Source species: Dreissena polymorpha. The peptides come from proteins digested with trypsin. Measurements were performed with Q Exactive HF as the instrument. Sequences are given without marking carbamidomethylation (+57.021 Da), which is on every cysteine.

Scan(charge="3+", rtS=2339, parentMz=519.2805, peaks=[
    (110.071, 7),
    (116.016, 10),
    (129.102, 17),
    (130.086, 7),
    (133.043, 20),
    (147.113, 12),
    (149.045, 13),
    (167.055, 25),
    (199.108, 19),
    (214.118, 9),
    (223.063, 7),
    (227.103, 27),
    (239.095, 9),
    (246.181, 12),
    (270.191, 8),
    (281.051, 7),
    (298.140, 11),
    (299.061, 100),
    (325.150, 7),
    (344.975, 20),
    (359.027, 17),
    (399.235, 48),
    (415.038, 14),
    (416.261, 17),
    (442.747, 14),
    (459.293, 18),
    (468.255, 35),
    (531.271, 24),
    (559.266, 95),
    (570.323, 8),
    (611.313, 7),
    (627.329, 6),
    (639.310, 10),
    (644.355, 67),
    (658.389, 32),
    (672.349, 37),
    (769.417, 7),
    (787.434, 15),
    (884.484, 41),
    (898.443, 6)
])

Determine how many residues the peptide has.
14 residues in total.

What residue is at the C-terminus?
Lysine, K.

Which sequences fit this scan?
RIECIPEAQGGVVK, high, 99%

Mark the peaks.
y1 +K = 147.113, y2 +V = 246.181, y5 +GGV = 459.293, y7 +AQ = 658.389, y8 +E = 787.434, y9 +P = 884.484, y9++ = 442.747, b2 +RI = 270.191, b3 +E = 399.235, b4 +C = 559.266, b5 +I = 672.349, b7 +PE = 898.443, y1-H2O = 129.102, y1-NH3 = 130.086, y6-NH3 = 570.323, a4 = 531.271, a5 = 644.355, PE-CO internal = 199.108, GGV internal = 214.118, PE internal = 227.103, PEA internal = 298.140, immonium C(cam) = 133.043

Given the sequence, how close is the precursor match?
Using the theoretical m/z of 519.2802, one obtains an error of +0.6 ppm.

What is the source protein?
Maltase (DPMN_083432, A0A9D3Y8W0), residues 124 to 137.

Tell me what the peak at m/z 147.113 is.
m/z 147.113, ion y1, the last residue (K), charge 1+.